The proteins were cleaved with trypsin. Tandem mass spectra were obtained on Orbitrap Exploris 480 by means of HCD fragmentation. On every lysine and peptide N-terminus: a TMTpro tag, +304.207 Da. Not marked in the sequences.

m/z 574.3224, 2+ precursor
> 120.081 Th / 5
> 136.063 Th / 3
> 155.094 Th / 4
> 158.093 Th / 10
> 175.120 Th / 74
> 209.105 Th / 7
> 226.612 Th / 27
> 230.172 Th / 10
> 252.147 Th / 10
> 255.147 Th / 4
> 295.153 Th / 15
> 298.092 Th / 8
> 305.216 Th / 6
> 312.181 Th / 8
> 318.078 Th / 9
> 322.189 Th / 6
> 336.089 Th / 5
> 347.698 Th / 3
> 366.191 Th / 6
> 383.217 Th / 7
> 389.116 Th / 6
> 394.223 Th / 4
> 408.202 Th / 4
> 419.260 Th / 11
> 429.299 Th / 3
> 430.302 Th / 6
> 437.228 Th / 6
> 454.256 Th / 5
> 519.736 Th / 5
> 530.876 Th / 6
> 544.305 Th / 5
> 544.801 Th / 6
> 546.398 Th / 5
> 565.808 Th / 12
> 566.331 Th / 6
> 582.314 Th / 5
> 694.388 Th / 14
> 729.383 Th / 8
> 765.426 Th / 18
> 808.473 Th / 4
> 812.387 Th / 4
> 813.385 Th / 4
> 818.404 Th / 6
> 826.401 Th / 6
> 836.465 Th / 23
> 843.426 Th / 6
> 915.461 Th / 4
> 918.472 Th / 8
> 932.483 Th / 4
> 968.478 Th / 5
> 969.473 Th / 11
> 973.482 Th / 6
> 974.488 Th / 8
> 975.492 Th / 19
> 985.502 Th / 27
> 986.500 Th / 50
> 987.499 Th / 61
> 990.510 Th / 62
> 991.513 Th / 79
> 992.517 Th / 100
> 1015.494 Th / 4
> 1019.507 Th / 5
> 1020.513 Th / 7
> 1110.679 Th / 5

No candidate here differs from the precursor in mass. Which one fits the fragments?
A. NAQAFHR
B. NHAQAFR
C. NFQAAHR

Option: C; peptide: NFQAAHR. Matched b and y ion counts: 5 for A, 4 for B and 11 for C.

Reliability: firm
Annotated peaks: imm F 120.081, y1-NH3 158.093, y1 175.120, y2-NH3 295.153, tag ion 305.216, y2 312.181, y3-NH3 366.191, y3 383.217, int. QAAH 408.202, b1 419.260, y4-NH3 437.228, y4 454.256, precursor-NH3++ 565.808, b2 566.331, y5 582.314, b3 694.388, y6 729.383, b4 765.426, a5 808.473, b5 836.465